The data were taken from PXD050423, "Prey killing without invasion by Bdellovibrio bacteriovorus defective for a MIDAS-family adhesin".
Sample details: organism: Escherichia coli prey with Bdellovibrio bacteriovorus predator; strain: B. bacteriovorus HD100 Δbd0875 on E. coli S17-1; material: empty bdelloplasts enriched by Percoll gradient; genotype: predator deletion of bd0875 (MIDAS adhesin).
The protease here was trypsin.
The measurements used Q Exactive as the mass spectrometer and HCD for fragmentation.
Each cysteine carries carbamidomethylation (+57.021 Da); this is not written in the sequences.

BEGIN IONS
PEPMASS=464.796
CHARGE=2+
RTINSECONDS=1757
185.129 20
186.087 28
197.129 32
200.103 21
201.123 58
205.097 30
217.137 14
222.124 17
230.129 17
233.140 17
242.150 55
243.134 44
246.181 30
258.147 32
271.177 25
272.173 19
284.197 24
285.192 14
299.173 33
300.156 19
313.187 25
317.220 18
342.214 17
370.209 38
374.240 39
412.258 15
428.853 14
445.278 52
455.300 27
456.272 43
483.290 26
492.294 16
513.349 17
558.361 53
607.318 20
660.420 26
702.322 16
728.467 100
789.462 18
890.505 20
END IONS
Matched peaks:
  246.181 y2
  317.220 y3
  374.240 y4
  445.278 y5
  558.361 y6
  728.467 y8
  201.123 b2
  258.147 b3
  200.103 int AGA
  242.150 int IAG
  284.197 int IGI
  299.173 int AGAV
  313.187 int IAGA
Match: SIGIIAGAVK
Confidence in the match: very high, 99%
Monoisotopic mass: 927.5753 Da
Bond coverage: 7 of 9
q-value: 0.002
Residues the ladder does not order: S1-I2, V9-K10